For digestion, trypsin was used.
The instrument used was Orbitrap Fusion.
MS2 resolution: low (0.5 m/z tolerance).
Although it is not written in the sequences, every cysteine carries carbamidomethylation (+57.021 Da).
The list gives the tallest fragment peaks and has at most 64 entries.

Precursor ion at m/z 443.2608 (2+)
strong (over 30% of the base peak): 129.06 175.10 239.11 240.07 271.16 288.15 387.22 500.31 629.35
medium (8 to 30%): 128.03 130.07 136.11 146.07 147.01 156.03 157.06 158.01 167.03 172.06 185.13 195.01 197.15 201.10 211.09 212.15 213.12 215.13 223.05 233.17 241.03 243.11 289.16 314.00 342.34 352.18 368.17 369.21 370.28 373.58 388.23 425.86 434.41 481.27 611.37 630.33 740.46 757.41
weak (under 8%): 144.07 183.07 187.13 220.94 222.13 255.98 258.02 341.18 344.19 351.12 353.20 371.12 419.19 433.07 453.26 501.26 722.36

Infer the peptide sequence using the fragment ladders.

The precursor at m/z 443.2608 with charge 2+ has a neutral mass of 884.507 Da.

The y ladder begins at 19.018 (water plus a proton) and is read from the C-terminus:
y1 175.10: +156.08 = R
y2 288.15: +113.05 = L/I
y3 387.22: +99.07 = V
y4 500.31: +113.09 = L/I
y5 629.35: +129.04 = E
y6 757.41: +128.06 = K/Q
Subtract the last y ion from the whole peptide (MH+): 128.10 = K/Q

Spectrum assigned to QQEIVLR (calc. 884.508 Da). These steps cannot tell L from I or K from Q.

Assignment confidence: 99%
Peak labels: y1 175.10, y3 387.22, b2-NH3 240.07, y5 629.35, y2-NH3 271.16, y4 500.31, y2 288.15, b2-H2O 239.11, p-H2O(2+) 434.41, y1-NH3 158.01, y3-H2O or b3-NH3 369.21, b4-H2O 481.27, y3 isotope 388.23, b3-H2O 368.17, y5 isotope 630.33, y5-H2O 611.37, y6 757.41, y4 isotope 501.26